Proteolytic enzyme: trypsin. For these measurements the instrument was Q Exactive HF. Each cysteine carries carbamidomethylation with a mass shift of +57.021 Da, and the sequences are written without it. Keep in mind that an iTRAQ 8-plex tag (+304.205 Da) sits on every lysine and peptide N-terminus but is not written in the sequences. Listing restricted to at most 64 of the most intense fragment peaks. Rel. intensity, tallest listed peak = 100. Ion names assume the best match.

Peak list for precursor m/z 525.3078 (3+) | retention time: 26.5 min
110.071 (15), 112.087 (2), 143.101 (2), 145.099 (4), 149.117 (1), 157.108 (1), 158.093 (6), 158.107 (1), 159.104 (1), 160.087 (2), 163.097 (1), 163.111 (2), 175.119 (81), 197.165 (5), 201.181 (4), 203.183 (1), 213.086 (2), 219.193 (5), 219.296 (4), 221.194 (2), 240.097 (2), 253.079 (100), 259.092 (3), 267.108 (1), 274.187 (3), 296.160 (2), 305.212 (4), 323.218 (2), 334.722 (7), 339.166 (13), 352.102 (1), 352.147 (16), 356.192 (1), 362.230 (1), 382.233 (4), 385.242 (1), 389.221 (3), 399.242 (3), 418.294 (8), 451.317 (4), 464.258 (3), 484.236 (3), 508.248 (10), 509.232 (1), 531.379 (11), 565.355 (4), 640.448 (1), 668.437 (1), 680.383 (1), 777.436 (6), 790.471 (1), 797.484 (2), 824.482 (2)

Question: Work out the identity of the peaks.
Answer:
mz,ion
451.32,y1
565.36,y2
680.38,y3
777.44,y4
389.22,y4++
418.29,b1
531.38,b2
668.44,b3
334.72,b3++
797.48,b4
399.24,b4++
640.45,a3
110.07,imm(H)
305.21,intact tag

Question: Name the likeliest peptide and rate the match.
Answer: ILHEPDNK - 99%

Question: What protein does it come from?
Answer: Sex-regulated protein janus-A (C7M84_017359, A0A3R7PFF9), residues 76 to 83.

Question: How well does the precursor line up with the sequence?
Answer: Error in ppm: -4.4 (calculated m/z 525.3101).